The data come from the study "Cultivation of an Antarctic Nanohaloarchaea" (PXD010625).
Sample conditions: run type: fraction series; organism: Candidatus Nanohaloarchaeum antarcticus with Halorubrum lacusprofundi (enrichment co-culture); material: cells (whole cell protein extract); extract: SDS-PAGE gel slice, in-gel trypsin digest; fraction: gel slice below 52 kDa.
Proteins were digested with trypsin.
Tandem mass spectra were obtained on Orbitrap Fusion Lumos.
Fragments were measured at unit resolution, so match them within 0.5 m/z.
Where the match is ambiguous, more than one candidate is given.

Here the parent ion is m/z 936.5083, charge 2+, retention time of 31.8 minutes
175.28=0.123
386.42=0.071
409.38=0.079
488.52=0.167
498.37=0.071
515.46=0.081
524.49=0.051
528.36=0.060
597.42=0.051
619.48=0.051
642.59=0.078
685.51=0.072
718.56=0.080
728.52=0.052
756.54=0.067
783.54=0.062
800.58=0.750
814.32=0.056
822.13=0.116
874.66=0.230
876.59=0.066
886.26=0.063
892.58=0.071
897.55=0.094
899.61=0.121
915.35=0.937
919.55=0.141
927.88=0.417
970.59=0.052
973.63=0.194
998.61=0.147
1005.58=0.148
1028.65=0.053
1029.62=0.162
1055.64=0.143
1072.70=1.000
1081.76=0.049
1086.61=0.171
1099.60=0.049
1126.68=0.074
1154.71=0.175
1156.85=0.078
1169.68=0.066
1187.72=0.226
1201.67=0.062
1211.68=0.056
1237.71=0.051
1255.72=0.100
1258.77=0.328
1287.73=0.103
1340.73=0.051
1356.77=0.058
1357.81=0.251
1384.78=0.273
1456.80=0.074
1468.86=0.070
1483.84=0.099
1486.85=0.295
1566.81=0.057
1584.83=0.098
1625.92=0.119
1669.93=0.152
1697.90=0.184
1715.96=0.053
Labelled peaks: 175.28 -> y1+ +R; 488.52 -> y4+ +VTI; 718.56 -> y6+ +TE; 874.66 -> y8+ +GV; 973.63 -> y9+ +V; 1072.70 -> y10+ +V; 1187.72 -> y11+ +D; 1258.77 -> y12+ +A; 1357.81 -> y13+ +V; 1486.85 -> y14+ +E; 822.13 -> y15++ +R; 886.26 -> y16++ +Q; 386.42 -> b3+ +TQR; 515.46 -> b4+ +E; 685.51 -> b6+ +VA; 800.58 -> b7+ +D; 899.61 -> b8+ +V; 998.61 -> b9+ +V; 1055.64 -> b10+ +G; 1154.71 -> b11+ +V; 1255.72 -> b12+ +T; 1384.78 -> b13+ +E; 1483.84 -> b14+ +V; 1584.83 -> b15+ +T; 1697.90 -> b16+ +I; 1169.68 -> y11-H2O+; 1340.73 -> y13-NH3+; 1468.86 -> y14-H2O+; 1625.92 -> y15-NH3+; 498.37 -> b4-NH3+; 597.42 -> b5-NH3+; 783.54 -> b7-NH3+; 1237.71 -> b12-H2O+; 1566.81 -> b15-H2O+; 970.59 -> a9+; 1126.68 -> a11+; 1356.77 -> a13+; 927.88 -> precursor-H2O++
Proposed sequence: TQREVADVVGVTEVTIR 99%
Calculated mass: 1871.0112 Da; Precursor error: -4.9 ppm; Matched intensity: 69%; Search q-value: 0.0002; Order not shown by the fragments: none